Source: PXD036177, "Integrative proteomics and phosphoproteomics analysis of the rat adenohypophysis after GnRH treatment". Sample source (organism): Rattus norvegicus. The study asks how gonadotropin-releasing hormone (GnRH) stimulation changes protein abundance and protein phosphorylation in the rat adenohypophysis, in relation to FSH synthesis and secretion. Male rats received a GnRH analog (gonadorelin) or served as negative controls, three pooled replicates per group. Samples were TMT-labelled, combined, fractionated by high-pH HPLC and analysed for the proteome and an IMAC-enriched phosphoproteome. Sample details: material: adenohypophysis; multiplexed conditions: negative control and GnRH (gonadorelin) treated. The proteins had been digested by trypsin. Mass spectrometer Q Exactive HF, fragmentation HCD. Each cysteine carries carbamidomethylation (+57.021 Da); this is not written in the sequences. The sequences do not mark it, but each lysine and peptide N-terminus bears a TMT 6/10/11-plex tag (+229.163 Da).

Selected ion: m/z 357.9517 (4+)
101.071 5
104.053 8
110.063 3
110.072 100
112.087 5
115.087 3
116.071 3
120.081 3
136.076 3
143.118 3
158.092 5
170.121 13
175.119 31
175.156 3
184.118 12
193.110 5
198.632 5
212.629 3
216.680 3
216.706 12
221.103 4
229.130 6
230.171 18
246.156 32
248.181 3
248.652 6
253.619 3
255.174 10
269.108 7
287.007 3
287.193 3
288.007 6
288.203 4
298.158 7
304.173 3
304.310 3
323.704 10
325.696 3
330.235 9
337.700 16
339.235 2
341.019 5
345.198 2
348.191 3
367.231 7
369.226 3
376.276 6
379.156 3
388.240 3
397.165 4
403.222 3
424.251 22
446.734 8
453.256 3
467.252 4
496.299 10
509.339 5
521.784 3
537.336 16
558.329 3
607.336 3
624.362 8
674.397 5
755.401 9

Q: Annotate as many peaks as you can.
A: y1 at 175.119 | y2 at 246.156 | y4 at 496.299 | y4++ at 248.652 | y5 at 624.362 | y6 at 755.401 | y7++ at 446.734 | y7+++ at 298.158 | b1 at 367.231 | b1++ at 184.118 | b2 at 424.251 | b2++ at 212.629 | b3 at 537.336 | b4 at 674.397 | b4++ at 337.700 | b5++ at 403.222 | b6++ at 467.252 | y1-NH3 at 158.092 | y2-NH3 at 229.130 | y5-NH3 at 607.336 | y5-NH3++ at 304.173 | a1 at 339.235 | a3 at 509.339 | HM internal at 269.108 | HMQ internal at 397.165 | imm. Q at 101.071 | imm. M at 104.053 | imm. H at 110.072 | imm. R-NH3 at 112.087 | intact tag at 230.171

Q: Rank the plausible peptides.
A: {"HGIHMQHIAR": 0.99}

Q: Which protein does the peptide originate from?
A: Low molecular weight phosphotyrosine protein phosphatase (Acp1, P41498), residues 67 to 76.

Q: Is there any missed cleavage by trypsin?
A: Missed sites: 0.

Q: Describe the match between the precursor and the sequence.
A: The calculated m/z is 357.9516, so the error is +0.4 ppm.

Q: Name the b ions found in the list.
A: b1, b2, b3, b4, b5 and b6.